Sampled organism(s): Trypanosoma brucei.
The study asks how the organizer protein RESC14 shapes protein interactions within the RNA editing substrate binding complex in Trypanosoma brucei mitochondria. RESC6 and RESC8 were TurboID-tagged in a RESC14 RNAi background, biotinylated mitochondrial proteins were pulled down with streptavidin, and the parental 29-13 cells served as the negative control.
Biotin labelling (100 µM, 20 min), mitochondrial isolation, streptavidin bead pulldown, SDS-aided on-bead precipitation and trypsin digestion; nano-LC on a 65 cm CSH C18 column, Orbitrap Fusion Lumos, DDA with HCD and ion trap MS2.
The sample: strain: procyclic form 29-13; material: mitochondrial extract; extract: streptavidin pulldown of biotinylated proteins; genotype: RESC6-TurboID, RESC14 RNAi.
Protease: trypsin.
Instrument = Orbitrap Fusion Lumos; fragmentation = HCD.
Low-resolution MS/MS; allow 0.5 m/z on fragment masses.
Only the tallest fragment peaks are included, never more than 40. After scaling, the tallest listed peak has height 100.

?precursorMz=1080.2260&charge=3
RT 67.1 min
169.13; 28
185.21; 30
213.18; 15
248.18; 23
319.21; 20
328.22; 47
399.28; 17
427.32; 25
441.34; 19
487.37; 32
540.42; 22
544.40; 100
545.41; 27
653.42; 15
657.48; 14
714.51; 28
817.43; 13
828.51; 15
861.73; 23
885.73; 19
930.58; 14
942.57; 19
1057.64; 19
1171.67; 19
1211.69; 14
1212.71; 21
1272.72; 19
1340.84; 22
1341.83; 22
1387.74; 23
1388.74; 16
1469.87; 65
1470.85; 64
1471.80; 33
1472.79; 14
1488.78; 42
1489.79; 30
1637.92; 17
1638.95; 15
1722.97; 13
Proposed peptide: LVDVLLFQHFGAEPAITDTNDNNGIGPAATK - 0.99
Calculated monoisotopic mass: 3237.6306 Da; Intensity explained: 82%; Cleavages seen: 22 of 30; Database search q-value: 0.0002; Source protein: Uncharacterized protein (Tb08.26N11.110, Q582A8); Taxon: Trypanosoma brucei; Observed mass: 3237.656 Da
Peak identities: y2 248.18, y3 319.21, y5 487.37, y6 544.40, y7 657.48, y8 714.51, y9 828.51, y10 942.57, y11 1057.64, y12 1171.67, y13 1272.72, y14 1387.74, y15 1488.78, y18++ 885.73, b2 213.18, b3 328.22, b4 427.32, b5 540.42, b6 653.42, b10 1212.71, b12 1340.84, b13 1469.87, b15 1637.92, a2 185.21, y6 M+1 545.41, b12 M+1 1341.83, y14 M+1 1388.74, b13 M+1 1470.85, y15 M+1 1489.79, b15 M+1 1638.95